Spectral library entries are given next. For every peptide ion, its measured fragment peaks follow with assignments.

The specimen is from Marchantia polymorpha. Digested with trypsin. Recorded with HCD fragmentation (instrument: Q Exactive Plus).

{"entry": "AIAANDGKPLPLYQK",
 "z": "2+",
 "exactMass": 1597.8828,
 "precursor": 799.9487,
 "data": {"101.0710": [10, "imm(Q)"],"110.0713": 9,"115.0869": 7,"129.1018": [29, "y1-H2O"],"130.0861": [14, "y1-NH3"],"136.0754": [17, "imm(Y)"],"147.1123": [37, "y1"],"157.1328": [67, "a2"],"185.1275": [71, "b2"],"186.1222": [7, "internal-GK"],"189.0871": 13,"211.1432": [16, "internal-PL"],"217.0820": 12,"226.1179": 11,"230.0778": [6, "internal-ND"],"256.1644": [66, "b3"],"257.1239": [10, "internal-AAN"],"257.1601": [16, "y2-H2O"],"258.1445": [17, "y2-NH3"],"275.1711": [28, "y2"],"292.1277": [6, "internal-YQ"],"299.2064": [7, "a4"],"301.1149": [7, "internal-AND"],"303.2024": 8,"327.2019": [14, "b4"],"372.1505": [18, "internal-AAND"],"438.2329": [30, "y3"],"441.2456": [6, "b5"],"486.2279": 6,"502.2627": [8, "internal-PLYQ"],"513.3377": 14,"539.2473": [10, "b6-NH3"],"551.3150": [7, "y4"],"556.2682": [7, "b6"],"557.2645": 9,"584.3433": [8, "internal-PLPLY"],"636.8511": [13, "y11²⁺"],"644.3816": 9,"648.3689": [75, "y5"],"672.3678": [27, "y12²⁺"],"696.3635": 7,"707.8834": [65, "y13²⁺"],"741.3879": [9, "b8"],"755.3967": 6,"767.4002": 12,"790.9330": [7, "precursor-H2O²⁺"],"791.4359": [12, "precursor-NH3²⁺"],"858.5045": [100, "y7"],"900.5016": 6,"951.5273": [18, "b10"],"986.5907": [8, "y8"],"998.5300": 7,"1015.4146": 13,"1028.5443": 7,"1043.6158": [32, "y9"],"1139.5795": 7,"1140.6162": 6,"1158.6453": [24, "y10"],"1161.6576": [10, "b12"],"1272.6936": [30, "y11"],"1324.7036": [15, "b13"],"1343.7216": [20, "y12"],"1414.7588": [26, "y13"],"1452.7604": [7, "b14"]}}
Confidence: very strong, 99%

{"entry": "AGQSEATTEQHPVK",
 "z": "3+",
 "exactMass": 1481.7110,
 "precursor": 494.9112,
 "data": {"101.0712": [100, "a2"],"102.0552": [16, "imm(E)"],"110.0714": [14, "imm(H)"],"129.0658": [75, "b2"],"129.1021": [23, "y1-H2O"],"130.0862": [18, "y1-NH3"],"145.0606": 14,"146.0919": 19,"147.1125": [38, "y1"],"169.0605": 14,"171.0761": 21,"173.0918": [12, "internal-AT"],"186.0870": [26, "internal-GQ"],"189.0869": [22, "internal-SE-CO"],"197.1284": [8, "internal-PV"],"198.0875": 12,"199.0709": [8, "internal-SE-H2O"],"199.1799": 12,"216.0975": 23,"217.0815": [37, "internal-SE"],"229.1303": [8, "a3"],"230.0764": 15,"255.1082": 19,"257.1239": [14, "b3"],"273.1180": 14,"288.1174": [14, "internal-SEA"],"289.1609": 9,"301.1136": 9,"326.1460": [8, "b4-H2O"],"328.1130": 10,"343.2334": [62, "y3"],"344.1558": [11, "b4"],"419.7236": [16, "y7²⁺"],"421.2185": 9,"421.7168": 10,"430.7226": 10,"446.2205": 16,"459.2671": 31,"462.2815": [7, "y4-H2O"],"470.2463": [22, "y8²⁺"],"480.2923": [17, "y4"],"485.7480": 13,"496.7629": [8, "y9-H2O²⁺"],"502.3048": 13,"505.7656": [24, "y9²⁺"],"561.2828": [10, "y10-H2O²⁺"],"587.3313": 9,"588.3260": 8,"608.3514": [16, "y5"],"613.8038": [22, "y11²⁺"],"644.3463": 50,"668.8276": [7, "y12-H2O²⁺"],"669.3195": [17, "y12-NH3²⁺"],"687.4300": 8,"715.3823": 17,"737.3912": [25, "y6"],"758.4598": 8,"772.4073": 17,"773.4052": 18,"838.4388": [42, "y7"],"859.4351": 12,"860.4361": 13,"939.4846": [31, "y8"],"1010.5222": [26, "y9"]}}
Confidence: very strong, 99%

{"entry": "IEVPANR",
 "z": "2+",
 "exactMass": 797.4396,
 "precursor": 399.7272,
 "data": {"101.0711": 2,"102.0554": [4, "imm(E)"],"112.0872": [2, "imm(R-NH3)"],"120.0807": 3,"129.1022": 8,"130.0859": 3,"136.0755": 4,"141.1023": [2, "internal-PA-CO"],"143.1178": 2,"147.1127": 7,"152.0703": 1,"158.0920": [3, "y1-NH3"],"169.0967": [3, "internal-PA"],"169.1330": [2, "internal-VP-CO"],"171.1126": 3,"173.1283": 8,"175.1187": [13, "y1"],"183.1488": 11,"185.1644": 4,"197.1278": [3, "internal-VP"],"201.1233": 4,"211.1440": 7,"215.1389": [49, "a2"],"229.1295": [17, "y4²⁺"],"240.1342": 2,"243.1337": [85, "b2"],"255.1465": 1,"258.1087": 2,"258.1442": 3,"272.1347": [3, "y2-NH3"],"272.1744": 3,"276.1552": 3,"278.6632": [2, "y5²⁺"],"283.1394": [2, "internal-PAN"],"292.1628": 2,"300.1671": 2,"342.2045": [2, "b3"],"343.1575": 2,"343.1974": 41,"349.6935": 3,"360.1998": [5, "y3"],"378.2274": 2,"386.2031": 3,"387.1893": 1,"397.2125": 2,"410.2393": 2,"417.2469": 2,"423.1997": 1,"430.2413": 1,"439.2385": [2, "y4-H2O"],"440.2241": [10, "y4-NH3"],"457.2512": [100, "y4"],"471.2572": 1,"474.2678": 2,"475.2508": 14,"500.2794": 3,"538.3087": 2,"539.2878": [5, "y5-NH3"],"556.3197": [50, "y5"],"583.3180": 4,"588.3356": 18,"630.3521": 4,"667.3499": [4, "y6-H2O"],"685.3708": 35}}
Confidence: very strong, 99%

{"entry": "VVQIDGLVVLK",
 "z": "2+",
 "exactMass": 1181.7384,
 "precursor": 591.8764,
 "data": {"101.0712": [37, "imm(Q)"],"102.0554": 6,"104.0531": 5,"117.1022": 3,"120.0810": 4,"129.1021": [9, "y1-H2O"],"130.0863": [6, "y1-NH3"],"133.0859": 5,"147.1125": [23, "y1"],"157.1332": 3,"171.1127": [3, "internal-GL"],"171.1488": [100, "a2"],"183.1489": 5,"196.1443": 3,"197.1280": 17,"199.1437": [42, "b2"],"203.0658": 3,"214.1543": [11, "internal-QI-CO"],"225.1229": 7,"228.1338": [16, "internal-VQ"],"240.1337": 4,"242.1493": [7, "internal-QI"],"256.1284": 3,"258.1445": 4,"260.1964": [17, "y2"],"270.1799": [4, "internal-GLV"],"286.1389": [7, "internal-IDG"],"315.2021": 15,"327.2018": [33, "b3"],"340.1501": 3,"345.2126": 9,"357.1764": [3, "internal-QID"],"359.2644": [21, "y3"],"369.2516": [4, "internal-GLVV"],"385.2070": [11, "internal-DGLV"],"397.1710": 7,"458.3325": [17, "y4"],"482.2592": 5,"483.8020": [55, "y9-H2O²⁺"],"484.2972": [14, "y9-NH3²⁺"],"498.2932": 5,"501.2669": 4,"510.2549": 12,"549.3041": 4,"561.2596": 4,"571.4186": [3, "y5"],"572.3046": 3,"597.3607": 6,"608.3392": 4,"609.3239": 8,"626.3522": 6,"628.4378": [24, "y6"],"696.3706": 4,"707.4077": [6, "b7-H2O"],"708.3921": [4, "b7-NH3"],"725.4188": [6, "b7"],"743.4649": [51, "y7"],"761.3795": 3,"856.5489": [47, "y8"],"866.4747": 5,"966.5925": [5, "y9-H2O"],"967.5801": [23, "y9-NH3"],"984.6062": [43, "y9"],"1083.6696": [4, "y10"]}}
Confidence: very strong, 99%